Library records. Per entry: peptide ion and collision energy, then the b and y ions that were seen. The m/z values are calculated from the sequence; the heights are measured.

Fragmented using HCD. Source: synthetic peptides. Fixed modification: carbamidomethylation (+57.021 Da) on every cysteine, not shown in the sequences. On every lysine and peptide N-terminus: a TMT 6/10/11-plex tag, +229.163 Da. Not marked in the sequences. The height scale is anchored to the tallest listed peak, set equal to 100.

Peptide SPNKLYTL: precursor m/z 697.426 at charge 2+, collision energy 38
132.102 2 y1
233.150 10 y2
317.202 100 b1
396.213 2 y3
414.255 1 b2
443.282 60 b4^2
499.824 95 b5^2
528.298 12 b3
539.329 4 y7^2
581.355 92 b6^2
631.879 42 b7^2
866.555 7 y5
885.556 3 b4
980.598 4 y6
998.640 3 b5
1077.651 53 y7

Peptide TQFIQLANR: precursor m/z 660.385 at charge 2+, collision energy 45
175.119 100 y1
289.162 11 y2
331.218 29 b1
360.199 12 y3
459.276 77 b2
473.283 12 y4
601.342 6 y5
606.345 89 b3
714.426 6 y6
719.429 37 b4
847.488 25 b5
861.494 7 y7
989.553 6 y8

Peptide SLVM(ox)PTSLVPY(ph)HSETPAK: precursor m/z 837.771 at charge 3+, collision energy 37
317.202 11 b1
376.276 53 y1
430.286 18 b2
431.248 3 y6^2
447.313 8 y2
499.777 16 y7^2
529.355 48 b3
544.366 100 y3
621.292 6 y8^2
645.413 39 y4
669.818 61 y9^2
676.390 52 b4
719.352 6 y10^2
774.456 20 y5
861.488 42 y6
874.491 5 b6
961.523 14 b7
998.547 13 y7
1074.607 16 b8
1173.675 14 b9
1338.629 20 y9

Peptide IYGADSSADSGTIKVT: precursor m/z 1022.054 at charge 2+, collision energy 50
343.254 100 b1
506.318 39 b2
563.339 35 b3
576.392 9 y3
634.376 15 b4
689.476 4 y4
749.403 43 b5
836.435 11 b6
923.467 8 b7
934.577 2 y7
994.504 2 b8
1109.531 9 b9
1196.563 2 b10
1253.585 2 b11

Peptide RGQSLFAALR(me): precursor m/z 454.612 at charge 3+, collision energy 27
189.135 60 y1
193.639 3 b1^2
222.150 4 b2^2
222.650 4 y4^2
286.179 7 b3^2
296.184 13 y5^2
302.219 6 y2
329.695 22 b4^2
373.256 25 y3
386.237 28 b5^2
443.293 3 b2
444.293 64 y4
459.772 33 b6^2
460.272 12 y8^2
495.290 41 b7^2
530.809 100 b8^2
587.351 51 b9^2
591.361 71 y5
704.445 11 y6
791.477 4 y7
1060.610 8 b8

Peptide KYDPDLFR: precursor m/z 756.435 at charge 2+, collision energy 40
175.119 46 y1
322.187 4 y2
435.271 56 y3
539.303 21 b5^2
550.298 2 y4
587.428 12 b1
595.845 2 b6^2
647.351 100 y5
669.379 2 b7^2
750.491 5 b2
865.518 44 b3
1077.598 11 b5
1337.751 2 b7

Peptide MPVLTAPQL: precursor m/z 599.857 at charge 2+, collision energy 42
132.102 7 y1
260.160 14 y2
357.213 44 y3
361.211 100 b1
458.263 16 b2
557.332 82 b3
670.416 58 b4
771.464 42 b5
842.501 13 b6

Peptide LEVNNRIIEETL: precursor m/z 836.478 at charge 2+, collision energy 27
343.254 25 b1
472.297 25 b2
655.885 50 b9^2
720.406 100 b10^2
770.930 100 b11^2

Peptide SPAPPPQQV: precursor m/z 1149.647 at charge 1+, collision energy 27
317.202 3 b1
471.256 4 y4
485.292 20 b3
568.309 12 y5
582.345 6 b4
665.362 100 y6
679.398 2 b5
736.399 1 y7
833.452 12 y8
904.509 4 b7
1032.568 6 b8